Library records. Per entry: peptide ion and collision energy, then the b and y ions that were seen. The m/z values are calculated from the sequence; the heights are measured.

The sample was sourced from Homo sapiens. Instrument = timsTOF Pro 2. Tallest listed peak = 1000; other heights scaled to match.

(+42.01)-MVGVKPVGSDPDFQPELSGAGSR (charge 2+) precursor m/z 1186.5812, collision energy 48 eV
  330.148 922 [b3+]
  429.217 438 [b4+]
  647.347 1000 [y7+]
  1012.513 391 [b10+]
  1224.593 172 [b12+]
  1360.649 359 [y13+]

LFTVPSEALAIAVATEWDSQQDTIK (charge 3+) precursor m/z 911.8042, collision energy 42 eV
  361.245 429 [y3+]
  362.207 965 [b3+]
  461.276 274 [b4+]
  476.271 286 [y4+]
  560.767 1000 [y9++]
  604.330 119 [y5+]
  711.331 500 [y12++]
  732.389 119 [y6+]
  819.421 262 [y7+]
  934.448 405 [y8+]
  1029.562 393 [b10+]
  1120.527 584 [y9+]
  1137.068 119 [y21++]
  1142.646 131 [b11+]
  1249.570 405 [y10+]
  1312.751 298 [b13+]
  1350.617 119 [y11+]
  1421.654 750 [y12+]
  1520.723 238 [y13+]
  1591.760 774 [y14+]

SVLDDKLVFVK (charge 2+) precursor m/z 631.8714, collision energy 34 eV
  246.181 480 [y2+]
  300.192 480 [b3+]
  393.250 570 [y3+]
  415.219 200 [b4+]
  492.318 890 [y4+]
  530.246 480 [b5+]
  605.402 130 [y5+]
  658.341 530 [b6+]
  733.497 330 [y6+]
  771.425 480 [b7+]
  848.524 1000 [y7+]
  870.493 340 [b8+]
  963.551 560 [y8+]
  1017.562 590 [b9+]
  1076.635 320 [y9+]
  1116.630 290 [b10+]